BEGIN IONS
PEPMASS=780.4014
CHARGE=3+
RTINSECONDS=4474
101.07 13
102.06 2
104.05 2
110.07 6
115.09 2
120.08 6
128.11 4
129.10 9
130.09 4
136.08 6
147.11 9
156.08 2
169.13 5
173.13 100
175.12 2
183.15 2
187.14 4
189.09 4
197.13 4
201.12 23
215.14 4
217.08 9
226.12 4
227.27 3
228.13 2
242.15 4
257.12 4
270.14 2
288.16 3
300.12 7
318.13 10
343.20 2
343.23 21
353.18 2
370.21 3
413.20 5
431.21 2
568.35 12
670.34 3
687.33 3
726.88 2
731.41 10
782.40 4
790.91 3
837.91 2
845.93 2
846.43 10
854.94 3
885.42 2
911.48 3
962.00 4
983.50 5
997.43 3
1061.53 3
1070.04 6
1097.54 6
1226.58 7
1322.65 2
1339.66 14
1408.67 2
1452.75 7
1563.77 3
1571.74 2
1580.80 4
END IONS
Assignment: TVSETLQQILENHDYPQPVK (99%)
Modifications: none
Molecular formula: C103H163N27O35
Precursor error: +0.8 ppm
Explained intensity: 89%
Bonds covered: 16 of 19
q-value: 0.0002
Stretches of unproven order: T1-V2, P16-Q17, P18-V19
Ions assigned: 147.11 y1 | 343.23 y3 | 568.35 y5 | 731.41 y6 | 846.43 y7 | 983.50 y8 | 1097.54 y9 | 1226.58 y10 | 1339.66 y11 | 670.34 y11^2 | 1452.75 y12 | 726.88 y12^2 | 1580.80 y13 | 790.91 y13^2 | 854.94 y14^2 | 911.48 y15^2 | 962.00 y16^2 | 1070.04 y18^2 | 201.12 b2 | 288.16 b3 | 129.10 y1-18 | 130.09 y1-17 | 1322.65 y11-17 | 1563.77 y13-17 | 782.40 y13-17^2 | 845.93 y14-18^2 | 1061.53 y18-17^2 | 270.14 b3-18 | 173.13 a2 | 169.13 int. PV-28 | 187.14 int. TL-28 | 189.09 int. SE-28 | 197.13 int. PV | 215.14 int. TL | 217.08 int. SE | 226.12 int. PQ | 242.15 int. LQ | 257.12 int. QQ | 300.12 int. SET-18 | 318.13 int. SET | 343.20 int. TLQ | 370.21 int. LQQ | 431.21 int. SETL | 101.07 imm Q | 102.06 imm E | 110.07 imm H | 136.08 imm Y

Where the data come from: For digestion, trypsin was used. Fragmentation type: HCD.